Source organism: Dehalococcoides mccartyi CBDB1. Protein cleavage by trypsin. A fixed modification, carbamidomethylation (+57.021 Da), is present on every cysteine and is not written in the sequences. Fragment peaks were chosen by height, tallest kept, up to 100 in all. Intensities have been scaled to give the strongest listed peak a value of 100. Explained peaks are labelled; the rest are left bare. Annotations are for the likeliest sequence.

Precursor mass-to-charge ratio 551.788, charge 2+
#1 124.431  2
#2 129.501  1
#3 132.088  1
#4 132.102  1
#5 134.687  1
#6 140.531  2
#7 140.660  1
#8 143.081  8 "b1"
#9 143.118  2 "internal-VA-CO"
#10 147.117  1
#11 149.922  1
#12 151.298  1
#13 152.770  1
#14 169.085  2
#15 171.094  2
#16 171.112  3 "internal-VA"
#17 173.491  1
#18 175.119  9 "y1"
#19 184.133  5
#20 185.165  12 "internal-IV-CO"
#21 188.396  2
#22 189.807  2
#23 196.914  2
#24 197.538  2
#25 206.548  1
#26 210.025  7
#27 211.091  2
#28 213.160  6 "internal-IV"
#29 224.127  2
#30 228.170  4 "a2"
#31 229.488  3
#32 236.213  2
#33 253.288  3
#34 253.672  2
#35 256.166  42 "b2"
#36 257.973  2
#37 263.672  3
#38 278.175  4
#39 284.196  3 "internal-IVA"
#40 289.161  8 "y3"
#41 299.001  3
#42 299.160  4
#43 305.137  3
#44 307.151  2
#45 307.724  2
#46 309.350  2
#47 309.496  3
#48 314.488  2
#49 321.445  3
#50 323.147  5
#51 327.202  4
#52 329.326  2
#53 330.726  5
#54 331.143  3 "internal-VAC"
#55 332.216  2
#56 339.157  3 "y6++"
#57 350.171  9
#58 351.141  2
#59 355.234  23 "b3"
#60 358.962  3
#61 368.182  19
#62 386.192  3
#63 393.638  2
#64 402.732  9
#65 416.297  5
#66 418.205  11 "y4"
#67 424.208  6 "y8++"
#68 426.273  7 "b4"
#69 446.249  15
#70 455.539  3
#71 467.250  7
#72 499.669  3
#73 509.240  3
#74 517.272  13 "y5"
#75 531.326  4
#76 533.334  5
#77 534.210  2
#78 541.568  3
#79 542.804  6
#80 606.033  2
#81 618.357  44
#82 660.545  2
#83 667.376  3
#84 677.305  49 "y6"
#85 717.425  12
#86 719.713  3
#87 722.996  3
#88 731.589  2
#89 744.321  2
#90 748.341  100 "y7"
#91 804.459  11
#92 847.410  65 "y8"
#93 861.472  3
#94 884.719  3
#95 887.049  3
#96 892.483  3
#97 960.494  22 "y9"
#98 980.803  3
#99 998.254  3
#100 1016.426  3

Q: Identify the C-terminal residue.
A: Arginine, R.

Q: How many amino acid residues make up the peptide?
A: A total of 10 residues.

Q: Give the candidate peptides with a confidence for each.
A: (carb)-VIVACVEGGR
Estimated confidence: 85%
Other contenders: none found

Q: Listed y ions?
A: y1, y3, y4, y5, y6, y7, y8 and y9.

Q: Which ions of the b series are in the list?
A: b1, b2, b3 and b4.

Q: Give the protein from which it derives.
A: Ketol-acid reductoisomerase (NADP(+)) (ilvC, Q3ZXI2), residues 43 to 52.